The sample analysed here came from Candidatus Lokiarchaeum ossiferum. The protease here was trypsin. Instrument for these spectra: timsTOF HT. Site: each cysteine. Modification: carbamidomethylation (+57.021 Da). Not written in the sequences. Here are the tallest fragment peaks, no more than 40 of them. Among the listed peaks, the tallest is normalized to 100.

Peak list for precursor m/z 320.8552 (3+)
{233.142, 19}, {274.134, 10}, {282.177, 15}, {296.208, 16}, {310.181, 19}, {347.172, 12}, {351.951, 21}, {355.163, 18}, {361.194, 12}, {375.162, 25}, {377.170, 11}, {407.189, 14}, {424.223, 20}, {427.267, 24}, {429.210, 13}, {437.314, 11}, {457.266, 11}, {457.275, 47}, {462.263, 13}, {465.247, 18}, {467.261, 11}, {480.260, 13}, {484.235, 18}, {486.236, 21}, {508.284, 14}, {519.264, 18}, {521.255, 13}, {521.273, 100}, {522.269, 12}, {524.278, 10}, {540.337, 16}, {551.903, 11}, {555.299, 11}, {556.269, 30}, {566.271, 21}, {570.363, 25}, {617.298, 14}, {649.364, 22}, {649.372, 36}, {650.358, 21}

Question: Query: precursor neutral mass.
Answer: Using (m/z − 1.00728) × 3, the mass is 959.544 Da.

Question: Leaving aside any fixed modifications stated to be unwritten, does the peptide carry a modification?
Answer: No.

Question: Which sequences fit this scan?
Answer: LTPKPNYK, probability 95%

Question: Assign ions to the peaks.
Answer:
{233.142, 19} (unknown), {274.134, 10} (unknown), {282.177, 15} (unknown), {296.208, 16} (unknown), {310.181, 19} (y2+), {347.172, 12} (unknown), {351.951, 21} (unknown), {355.163, 18} (unknown), {361.194, 12} (unknown), {375.162, 25} (unknown), {377.170, 11} (unknown), {407.189, 14} (y3-NH3+), {424.223, 20} (y3+), {427.267, 24} (unknown), {429.210, 13} (unknown), {437.314, 11} (unknown), {457.266, 11} (unknown), {457.275, 47} (unknown), {462.263, 13} (unknown), {465.247, 18} (unknown), {467.261, 11} (unknown), {480.260, 13} (unknown), {484.235, 18} (unknown), {486.236, 21} (unknown), {508.284, 14} (unknown), {519.264, 18} (unknown), {521.255, 13} (unknown), {521.273, 100} (y4+), {522.269, 12} (unknown), {524.278, 10} (unknown), {540.337, 16} (unknown), {551.903, 11} (unknown), {555.299, 11} (unknown), {556.269, 30} (unknown), {566.271, 21} (unknown), {570.363, 25} (unknown), {617.298, 14} (unknown), {649.364, 22} (y5+), {649.372, 36} (unknown), {650.358, 21} (unknown)

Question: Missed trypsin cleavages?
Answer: No.

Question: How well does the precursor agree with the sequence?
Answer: Calculation gives m/z 320.8553, hence an error of -0.3 ppm.

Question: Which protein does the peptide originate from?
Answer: Replication factor A (NEF87_002666, A0ABY6HUW6), residues 262 to 269.

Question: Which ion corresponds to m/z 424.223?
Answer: Ion: y3+. m/z: 424.223. Corresponds to the last 3 residues (NYK), charge 1+.